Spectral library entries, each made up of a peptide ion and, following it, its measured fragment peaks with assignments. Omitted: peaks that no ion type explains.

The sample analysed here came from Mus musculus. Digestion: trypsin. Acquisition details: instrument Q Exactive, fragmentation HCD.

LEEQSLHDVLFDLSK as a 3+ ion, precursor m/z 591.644
[129.102, 27] (y1-H2O)
[130.086, 8] (y1-NH3)
[147.113, 28] (y1)
[173.129, 5] (SL-CO internal)
[201.124, 9] (SL internal)
[215.140, 100] (a2)
[234.146, 45] (y2)
[240.098, 10] (EQ-H2O internal)
[243.134, 43] (b2)
[253.095, 7] (HD internal)
[258.110, 5] (EQ internal)
[347.229, 24] (y3)
[376.186, 7] (LFD internal)
[462.258, 21] (y4)
[465.249, 6] (LHDV internal)
[537.286, 25] (y9++)
[609.327, 29] (y5)
[637.348, 7] (y11++)
[692.862, 11] (y12-NH3++)
[722.410, 26] (y6)
[756.892, 42] (y13-H2O++)
[765.902, 44] (y13++)
[821.423, 12] (y14-H2O++)
[830.422, 39] (y14++)
[936.499, 52] (y8)
[1073.577, 52] (y9)
How sure: 99%